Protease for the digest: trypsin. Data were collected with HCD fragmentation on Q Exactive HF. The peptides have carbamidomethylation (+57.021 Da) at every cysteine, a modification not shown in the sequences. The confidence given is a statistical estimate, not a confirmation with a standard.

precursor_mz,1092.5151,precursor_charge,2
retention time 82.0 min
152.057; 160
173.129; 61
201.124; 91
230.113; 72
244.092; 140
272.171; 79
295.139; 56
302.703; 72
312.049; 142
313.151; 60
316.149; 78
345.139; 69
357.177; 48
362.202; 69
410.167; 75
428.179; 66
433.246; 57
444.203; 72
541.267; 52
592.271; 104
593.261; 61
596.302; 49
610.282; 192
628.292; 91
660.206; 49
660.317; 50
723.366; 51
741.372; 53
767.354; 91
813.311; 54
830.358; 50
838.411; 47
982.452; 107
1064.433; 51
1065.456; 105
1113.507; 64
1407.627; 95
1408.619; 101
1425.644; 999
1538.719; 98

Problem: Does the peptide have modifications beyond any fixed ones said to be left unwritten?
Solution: No modification to report.

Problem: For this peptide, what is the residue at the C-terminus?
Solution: K = lysine.

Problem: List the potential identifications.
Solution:
1. SIDQTTIPSQMGSNQYASQK	0.99

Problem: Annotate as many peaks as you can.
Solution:
1425.644 y13
244.092 internal-DQ
982.452 y9
1408.619 y13-17
1538.719 y14
1407.627 y13-18
628.292 b6-18
201.124 b2
316.149 b3
444.203 b4
230.113 internal-QT
362.202 y3
345.139 internal-DQT
1113.507 y10
173.129 a2
313.151 internal-PSQ
433.246 y4
295.139 internal-PSQ-18
741.372 b7-18
596.302 y5
357.177 internal-IDQ
838.411 y7

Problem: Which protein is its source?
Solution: Protein unc-87 (unc-87, P37806, Caenorhabditis elegans), residues 425 to 444.

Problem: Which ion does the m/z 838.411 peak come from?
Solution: m/z 838.411 is assigned as y7, that is, the last 7 residues (NQYASQK), charge 1+.

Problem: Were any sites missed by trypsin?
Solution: Count: 0.

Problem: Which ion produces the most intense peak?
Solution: m/z 1425.644 is due to y13, that is, the last 13 residues (PSQMGSNQYASQK), charge 1+.